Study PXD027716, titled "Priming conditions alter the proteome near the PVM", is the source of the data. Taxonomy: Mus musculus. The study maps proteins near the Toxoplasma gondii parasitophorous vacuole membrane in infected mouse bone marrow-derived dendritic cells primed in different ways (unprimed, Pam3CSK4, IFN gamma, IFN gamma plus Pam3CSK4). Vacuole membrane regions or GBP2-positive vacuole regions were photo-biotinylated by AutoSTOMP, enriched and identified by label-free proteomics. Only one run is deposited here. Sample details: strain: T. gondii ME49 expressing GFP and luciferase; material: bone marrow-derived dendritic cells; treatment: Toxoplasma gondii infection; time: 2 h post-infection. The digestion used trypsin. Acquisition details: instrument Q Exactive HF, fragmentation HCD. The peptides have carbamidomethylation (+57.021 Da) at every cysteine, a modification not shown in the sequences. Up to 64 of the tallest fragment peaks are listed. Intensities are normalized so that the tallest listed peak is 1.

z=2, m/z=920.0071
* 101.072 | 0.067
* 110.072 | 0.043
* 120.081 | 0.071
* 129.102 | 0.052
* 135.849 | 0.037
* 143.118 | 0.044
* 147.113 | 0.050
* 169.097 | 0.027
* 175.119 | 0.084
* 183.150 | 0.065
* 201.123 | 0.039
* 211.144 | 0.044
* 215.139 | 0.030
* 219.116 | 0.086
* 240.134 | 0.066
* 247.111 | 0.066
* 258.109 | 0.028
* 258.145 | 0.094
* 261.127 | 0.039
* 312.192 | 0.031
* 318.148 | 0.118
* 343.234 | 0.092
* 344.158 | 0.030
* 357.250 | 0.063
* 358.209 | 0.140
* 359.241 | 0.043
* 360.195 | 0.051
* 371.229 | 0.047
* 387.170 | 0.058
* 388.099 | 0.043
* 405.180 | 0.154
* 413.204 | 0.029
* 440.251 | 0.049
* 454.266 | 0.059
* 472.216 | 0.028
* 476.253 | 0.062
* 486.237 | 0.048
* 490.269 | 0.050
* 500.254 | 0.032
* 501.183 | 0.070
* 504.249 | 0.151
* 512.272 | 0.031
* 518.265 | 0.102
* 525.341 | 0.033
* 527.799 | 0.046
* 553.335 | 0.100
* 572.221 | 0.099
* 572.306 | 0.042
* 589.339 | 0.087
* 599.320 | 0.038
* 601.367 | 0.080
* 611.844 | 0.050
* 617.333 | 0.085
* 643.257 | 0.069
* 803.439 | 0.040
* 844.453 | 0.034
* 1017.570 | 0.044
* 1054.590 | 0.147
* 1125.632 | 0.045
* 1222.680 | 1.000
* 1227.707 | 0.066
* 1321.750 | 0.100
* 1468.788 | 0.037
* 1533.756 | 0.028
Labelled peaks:
- 101.072: Imm-Q
- 169.097: internal-PA
- 175.119: y1
- 183.150: internal-PI-CO
- 201.123: b2
- 211.144: internal-PI
- 219.116: internal-M[Oxidation]V-CO
- 240.134: b3-H2O
- 247.111: internal-M[Oxidation]V
- 258.145: b3
- 261.127: internal-IM[Oxidation]
- 318.148: internal-GIM[Oxidation]
- 343.234: a4
- 359.241: y3
- 360.195: internal-IM[Oxidation]V
- 371.229: b4
- 405.180: internal-SGIM[Oxidation]
- 454.266: b5-CH4SO
- 490.269: a5
- 500.254: b5-H2O
- 518.265: b5
- 527.799: y9(2+)
- 553.335: b6-CH4SO
- 589.339: a6
- 599.320: b6-H2O
- 601.367: y5
- 611.844: y11(2+)
- 617.333: b6
- 844.453: y7
- 1054.590: y9
- 1125.632: y10
- 1222.680: y11
- 1321.750: y12
- 1468.788: y13
Suggested sequence: LSGIM[Oxidation]VPAPIQDLEALR
Assignment confidence: confident, 99%
Mods: oxidation on M5; Formula: C81H139N21O25S; Error: +1.3 ppm; Intensity explained: 67%; Bonds covered: 11 of 16; Source protein: Ataxin-10 (Atxn10, P28658); Protein positions: 11-27